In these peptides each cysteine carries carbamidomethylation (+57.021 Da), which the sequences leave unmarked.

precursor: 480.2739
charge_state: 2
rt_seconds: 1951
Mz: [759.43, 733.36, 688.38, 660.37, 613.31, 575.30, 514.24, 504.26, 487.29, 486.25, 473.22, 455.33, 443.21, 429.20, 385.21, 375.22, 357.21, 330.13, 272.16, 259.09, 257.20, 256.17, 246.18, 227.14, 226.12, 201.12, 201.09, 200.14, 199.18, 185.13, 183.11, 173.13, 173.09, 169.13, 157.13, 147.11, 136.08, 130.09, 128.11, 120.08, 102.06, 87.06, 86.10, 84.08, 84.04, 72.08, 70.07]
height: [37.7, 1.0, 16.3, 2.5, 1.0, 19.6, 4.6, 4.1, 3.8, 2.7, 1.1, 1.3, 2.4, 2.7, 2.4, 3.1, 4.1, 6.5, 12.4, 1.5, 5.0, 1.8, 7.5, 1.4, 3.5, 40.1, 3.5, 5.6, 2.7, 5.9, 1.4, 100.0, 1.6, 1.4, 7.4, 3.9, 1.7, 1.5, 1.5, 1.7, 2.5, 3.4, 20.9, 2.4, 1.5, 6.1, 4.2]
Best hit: SLALAEEVK
Reliability: 0.99
Mods: none; Chemical formula: C42H74N10O15; Theoretical neutral mass: 958.5335 Da; Error: -0.3 ppm; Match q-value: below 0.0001; From protein: Cytochrome b mRNA-processing protein 4 (SMACR_12702, A0A8S8ZTS0); Protein positions: 101-109; Residues the ladder does not order: S1-L2
Interpreted peaks:
72.08,imm V
84.04,imm E-H2O
84.08,imm K-NH3
86.10,imm L/I
102.06,imm E
130.09,y1-NH3
147.11,y1
157.13,int LA-CO
173.09,int AE-CO
173.13,a2
183.11,b2-H2O
185.13,int LA
201.09,int AE
201.12,b2
246.18,y2
256.17,int ALA
259.09,int EE
272.16,b3
330.13,int AEE
357.21,y3-H2O
375.22,y3
385.21,int ALAE
429.20,int AEEV
443.21,int LAEE
486.25,y4-H2O
504.26,y4
575.30,y5
688.38,y6
759.43,y7

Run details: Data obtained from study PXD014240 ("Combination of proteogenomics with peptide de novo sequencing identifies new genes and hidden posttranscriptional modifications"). The sample derives from Sordaria macrospora. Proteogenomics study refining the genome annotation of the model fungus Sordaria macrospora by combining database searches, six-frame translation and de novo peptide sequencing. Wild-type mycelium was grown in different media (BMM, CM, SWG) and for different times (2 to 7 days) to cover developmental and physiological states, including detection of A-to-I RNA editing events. Proteins were digested with trypsin.